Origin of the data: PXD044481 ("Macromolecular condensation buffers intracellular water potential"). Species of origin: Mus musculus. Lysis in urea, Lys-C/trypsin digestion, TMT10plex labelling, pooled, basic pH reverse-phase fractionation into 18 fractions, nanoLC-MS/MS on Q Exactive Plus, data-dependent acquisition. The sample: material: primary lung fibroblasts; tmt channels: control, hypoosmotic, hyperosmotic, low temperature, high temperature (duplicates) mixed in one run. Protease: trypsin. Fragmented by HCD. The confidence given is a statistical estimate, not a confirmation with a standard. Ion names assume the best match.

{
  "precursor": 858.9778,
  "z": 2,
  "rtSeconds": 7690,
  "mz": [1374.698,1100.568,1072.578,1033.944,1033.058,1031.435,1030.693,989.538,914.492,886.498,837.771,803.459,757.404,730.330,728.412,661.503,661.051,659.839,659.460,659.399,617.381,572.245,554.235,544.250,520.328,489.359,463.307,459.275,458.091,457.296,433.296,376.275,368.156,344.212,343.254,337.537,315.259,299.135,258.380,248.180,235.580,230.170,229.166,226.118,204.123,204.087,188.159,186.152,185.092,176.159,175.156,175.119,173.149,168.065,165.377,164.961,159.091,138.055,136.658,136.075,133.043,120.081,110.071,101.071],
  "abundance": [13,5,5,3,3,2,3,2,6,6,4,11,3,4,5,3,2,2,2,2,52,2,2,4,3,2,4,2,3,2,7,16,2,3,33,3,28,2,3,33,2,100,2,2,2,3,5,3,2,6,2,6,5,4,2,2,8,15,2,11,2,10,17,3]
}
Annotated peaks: 159.091: immonium W, 230.170: whole tag, 299.135: int. PSGG, 315.259: a_1, 343.254: b_1, 376.275: y_1, 433.296: y_2, 520.328: y_3, 572.245: int. PSGGSW, 617.381: y_4, 728.412: b_6, 803.459: y_5, 886.498: a_7, 914.492: b_7, 989.538: y_6, 1072.578: a_8, 1100.568: b_8, 1374.698: y_11
Assignment: (+229.16)-LPSGGSWWPSGK(+229.16) (firm)
Modifications: a TMT 6/10/11-plex tag on the N-terminus and a TMT 6/10/11-plex tag on K12
Molecular formula: C75[13C]8H123N17[15N]2O20
Precursor error: +0.6 ppm
Explained intensity: 60%
Bonds covered: 7 of 11
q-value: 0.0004
Protein match: GRIP and coiled-coil domain-containing protein 1 (Gcc1, Q9D4H2)
Precursor neutral mass: 1715.941 Da
Order not shown by the fragments: P2-S6